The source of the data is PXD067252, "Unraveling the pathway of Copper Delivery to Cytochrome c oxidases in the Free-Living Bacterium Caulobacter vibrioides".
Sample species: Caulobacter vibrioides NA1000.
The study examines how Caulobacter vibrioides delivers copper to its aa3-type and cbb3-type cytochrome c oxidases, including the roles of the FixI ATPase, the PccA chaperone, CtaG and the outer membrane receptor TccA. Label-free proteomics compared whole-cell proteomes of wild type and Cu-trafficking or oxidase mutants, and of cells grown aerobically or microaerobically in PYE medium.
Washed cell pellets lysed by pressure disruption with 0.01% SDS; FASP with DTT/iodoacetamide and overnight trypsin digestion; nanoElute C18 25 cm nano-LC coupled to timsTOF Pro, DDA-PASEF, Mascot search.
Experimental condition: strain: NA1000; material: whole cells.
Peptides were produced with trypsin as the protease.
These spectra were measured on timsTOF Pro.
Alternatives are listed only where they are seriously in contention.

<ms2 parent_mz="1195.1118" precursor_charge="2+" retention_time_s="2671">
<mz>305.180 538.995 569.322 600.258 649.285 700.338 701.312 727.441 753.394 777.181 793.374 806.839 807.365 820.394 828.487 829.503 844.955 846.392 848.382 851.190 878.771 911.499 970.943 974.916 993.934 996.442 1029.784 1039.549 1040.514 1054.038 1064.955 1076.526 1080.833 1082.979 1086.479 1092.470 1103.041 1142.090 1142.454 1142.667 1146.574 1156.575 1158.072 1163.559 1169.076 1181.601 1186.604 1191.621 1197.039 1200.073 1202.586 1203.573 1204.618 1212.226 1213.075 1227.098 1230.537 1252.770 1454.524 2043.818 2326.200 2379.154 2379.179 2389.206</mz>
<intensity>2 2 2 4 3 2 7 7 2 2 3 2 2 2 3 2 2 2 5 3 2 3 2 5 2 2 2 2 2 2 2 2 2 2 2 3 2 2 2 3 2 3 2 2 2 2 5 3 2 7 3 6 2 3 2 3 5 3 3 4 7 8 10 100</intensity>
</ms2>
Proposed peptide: LAQDGDTFPM[Oxidation]GGLEITPIALTGR
Estimated probability: 0.90
PTMs: oxidation on M10
Explained intensity: 47%
Bond coverage: 7 of 22
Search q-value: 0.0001
Source protein: Zn-dependent hydrolase, glyoxalase II family (CCNA_00483, A0A0H3C6Y7)
Precursor neutral mass: 2388.209 Da
Residues the ladder does not order: L1-A2, Q3-D6, P9-M10, G11-I15, P17-R23
Peak identities:
| m/z | ion |
|---|---|
| 727.441 | y7 |
| 828.487 | y8 |
| 844.955 | y16^2 |
| 1103.041 | y21^2 |
| 600.258 | b6 |
| 701.312 | b7 |
| 848.382 | b8 |
| 1092.470 | b10 |
| 1186.604 | precursor-17^2 |
| 2389.206 | precursor |